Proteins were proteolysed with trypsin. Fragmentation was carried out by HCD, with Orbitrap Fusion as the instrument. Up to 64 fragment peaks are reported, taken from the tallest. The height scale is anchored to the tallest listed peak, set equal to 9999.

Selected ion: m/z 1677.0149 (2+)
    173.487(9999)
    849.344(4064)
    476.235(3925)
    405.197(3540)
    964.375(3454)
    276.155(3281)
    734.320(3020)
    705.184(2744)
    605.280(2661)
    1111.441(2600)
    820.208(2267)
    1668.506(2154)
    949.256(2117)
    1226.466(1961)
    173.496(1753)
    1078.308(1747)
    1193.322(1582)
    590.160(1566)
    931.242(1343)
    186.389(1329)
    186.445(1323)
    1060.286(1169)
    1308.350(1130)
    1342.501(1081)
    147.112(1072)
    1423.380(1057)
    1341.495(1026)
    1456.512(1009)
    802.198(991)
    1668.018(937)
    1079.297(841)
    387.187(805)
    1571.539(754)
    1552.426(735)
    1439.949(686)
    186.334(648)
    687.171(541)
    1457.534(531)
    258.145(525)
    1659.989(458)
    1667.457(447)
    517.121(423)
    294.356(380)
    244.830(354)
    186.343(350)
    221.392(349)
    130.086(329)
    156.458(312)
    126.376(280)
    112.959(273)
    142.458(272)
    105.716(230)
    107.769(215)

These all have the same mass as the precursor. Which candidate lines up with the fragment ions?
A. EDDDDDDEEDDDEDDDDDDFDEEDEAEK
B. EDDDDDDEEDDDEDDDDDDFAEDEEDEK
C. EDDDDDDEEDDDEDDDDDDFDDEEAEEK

Selected: C, EDDDDDDEEDDDEDDDDDDFDDEEAEEK.

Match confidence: 99%
Fragment assignments:
y1-NH3+ 130.086
y1+ 147.112
y2-H2O+ 258.145
y2+ 276.155
y3-H2O+ 387.187
y3+ 405.197
y4+ 476.235
b5+ 590.160
y5+ 605.280
b6-H2O+ 687.171
b6+ 705.184
y6+ 734.320
b7-H2O+ 802.198
b7+ 820.208
y7+ 849.344
b8-H2O+ 931.242
b8+ 949.256
y8+ 964.375
b9-H2O+ 1060.286
b9+ 1078.308
y9+ 1111.441
b10+ 1193.322
y10+ 1226.466
b11+ 1308.350
y11+ 1341.495
y11+ iso1 1342.501
b12+ 1423.380
y24++ 1439.949
y12+ 1456.512
b13+ 1552.426
y13+ 1571.539
b14+ 1667.457
precursor-H2O++ 1668.018
precursor-NH3++ 1668.506